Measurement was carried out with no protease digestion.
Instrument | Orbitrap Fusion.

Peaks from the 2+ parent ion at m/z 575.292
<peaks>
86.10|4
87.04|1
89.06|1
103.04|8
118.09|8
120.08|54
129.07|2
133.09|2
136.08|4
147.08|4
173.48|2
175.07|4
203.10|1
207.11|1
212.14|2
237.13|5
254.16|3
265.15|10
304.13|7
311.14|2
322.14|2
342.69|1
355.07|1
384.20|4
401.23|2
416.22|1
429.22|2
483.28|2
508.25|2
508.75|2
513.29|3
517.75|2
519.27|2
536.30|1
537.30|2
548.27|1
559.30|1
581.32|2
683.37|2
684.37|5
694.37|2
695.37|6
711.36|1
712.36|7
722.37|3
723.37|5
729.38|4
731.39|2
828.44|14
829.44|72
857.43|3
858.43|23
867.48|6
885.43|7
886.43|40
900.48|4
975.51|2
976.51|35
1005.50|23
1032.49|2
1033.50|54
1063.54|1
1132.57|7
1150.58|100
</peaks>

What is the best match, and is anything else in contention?
1. SSFPRFYFV, firm, 99%

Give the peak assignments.
118.09 y1+, 120.08 immonium F, 136.08 immonium Y, 147.08 a2+, 175.07 b2+, 265.15 y2+, 304.13 b3-H2O+, 322.14 b3+, 401.23 internal FPR, 694.37 a6+, 711.36 internal PRFYF, 722.37 b6+, 731.39 y5+, 828.44 y6+, 857.43 a7+, 885.43 b7+, 975.51 y7+, 1032.49 b8+

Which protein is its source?
Cytoplasmic dynein 1 heavy chain 1 (DYNC1H1, Q14204), residues 1624 to 1632.